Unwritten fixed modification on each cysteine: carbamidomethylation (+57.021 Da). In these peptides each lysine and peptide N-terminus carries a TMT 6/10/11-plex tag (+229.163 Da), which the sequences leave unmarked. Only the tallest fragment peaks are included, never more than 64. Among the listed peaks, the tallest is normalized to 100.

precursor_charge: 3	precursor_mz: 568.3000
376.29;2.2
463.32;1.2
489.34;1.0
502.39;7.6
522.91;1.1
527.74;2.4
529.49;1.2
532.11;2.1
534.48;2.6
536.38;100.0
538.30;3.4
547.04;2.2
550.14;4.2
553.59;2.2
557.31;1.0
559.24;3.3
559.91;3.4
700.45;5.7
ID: NQDLPPEGCSK [90%]
Modifications: only the fixed ones | Molecular formula: C66[13C]8H121N17[15N]2O24S | Precursor mass error: +1.2 ppm | Matched intensity: 11% | Cleavages seen: 2 of 10 | From protein: DDB1- and CUL4-associated factor 5 (DCAF5, Q96JK2) | Order taken from the database: N1-L4, P5-S10
Explained peaks: y7 2+ 502.39 | b4 700.45 | y1 376.29

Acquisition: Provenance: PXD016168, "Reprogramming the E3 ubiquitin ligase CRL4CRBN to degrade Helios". The sample under study is from Homo sapiens. Sample conditions: run type: fraction series; strain: Jurkat; material: cells; health: T-cell acute lymphoblastic leukemia cell line; time: 4 hours; tmt channels: vehicle (DMSO) x3, ALV1 1 µM, ALV2 1 µM; fraction: 8. Peptides were generated by digestion with trypsin. Precursors were fragmented using CID; instrument: Orbitrap Fusion Lumos. Fragment tolerance: 0.5 m/z.